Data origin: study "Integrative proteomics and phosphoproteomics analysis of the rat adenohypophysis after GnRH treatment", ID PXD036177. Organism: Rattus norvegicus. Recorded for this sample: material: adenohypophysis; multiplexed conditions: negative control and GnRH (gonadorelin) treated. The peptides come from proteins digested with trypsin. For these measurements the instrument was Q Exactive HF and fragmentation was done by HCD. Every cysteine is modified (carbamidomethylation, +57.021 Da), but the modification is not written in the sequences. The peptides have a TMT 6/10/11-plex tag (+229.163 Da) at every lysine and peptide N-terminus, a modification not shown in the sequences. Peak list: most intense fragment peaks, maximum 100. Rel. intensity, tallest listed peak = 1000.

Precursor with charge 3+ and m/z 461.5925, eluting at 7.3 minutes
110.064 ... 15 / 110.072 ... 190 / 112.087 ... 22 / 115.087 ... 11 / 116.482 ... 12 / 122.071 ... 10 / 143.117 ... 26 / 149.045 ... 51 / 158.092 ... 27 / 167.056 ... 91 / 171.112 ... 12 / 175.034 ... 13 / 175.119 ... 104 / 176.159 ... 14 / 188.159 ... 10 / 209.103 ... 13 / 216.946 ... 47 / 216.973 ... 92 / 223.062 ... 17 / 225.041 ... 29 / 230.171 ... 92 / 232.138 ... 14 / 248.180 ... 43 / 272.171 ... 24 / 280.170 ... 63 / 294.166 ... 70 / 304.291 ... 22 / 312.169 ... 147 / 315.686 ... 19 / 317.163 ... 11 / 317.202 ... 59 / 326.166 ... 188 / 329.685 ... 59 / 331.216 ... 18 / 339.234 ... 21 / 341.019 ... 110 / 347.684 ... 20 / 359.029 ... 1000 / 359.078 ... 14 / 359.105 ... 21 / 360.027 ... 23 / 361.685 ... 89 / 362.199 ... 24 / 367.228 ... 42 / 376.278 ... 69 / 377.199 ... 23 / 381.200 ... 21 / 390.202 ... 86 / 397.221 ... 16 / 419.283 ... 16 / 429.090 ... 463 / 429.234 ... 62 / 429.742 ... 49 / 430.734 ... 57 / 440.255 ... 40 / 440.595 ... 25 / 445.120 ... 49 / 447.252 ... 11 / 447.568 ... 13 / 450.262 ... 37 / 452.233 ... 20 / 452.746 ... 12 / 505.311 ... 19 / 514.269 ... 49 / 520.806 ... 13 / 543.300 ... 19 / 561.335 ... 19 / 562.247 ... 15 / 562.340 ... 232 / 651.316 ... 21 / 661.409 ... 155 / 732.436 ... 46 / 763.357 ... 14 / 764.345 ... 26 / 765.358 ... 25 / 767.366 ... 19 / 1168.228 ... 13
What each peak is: 376.28 y1 +K, 505.31 y2 +E, 562.34 y3 +G, 661.41 y4 +V, 732.44 y5 +A, 367.23 b1 +H, 514.27 b2 +M(ox), 651.32 b3 +H, 326.17 b3++, 361.69 b4++ +A, 317.16 b3-H2O++, 339.23 a1, 110.07 imm H, 230.17 cleaved tag
First choice: HM(ox)HAVGEK 99%
Chemical formula: C54[13C]8H101N15[15N]2O16S
Precursor error: +1.1 ppm
Explained intensity: 26%
Backbone bonds with an ion: 7 of 7
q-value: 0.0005
Source protein: Aprataxin (Aptx, Q8K4H4)
Position in protein: 213-220
Stretches of unproven order: none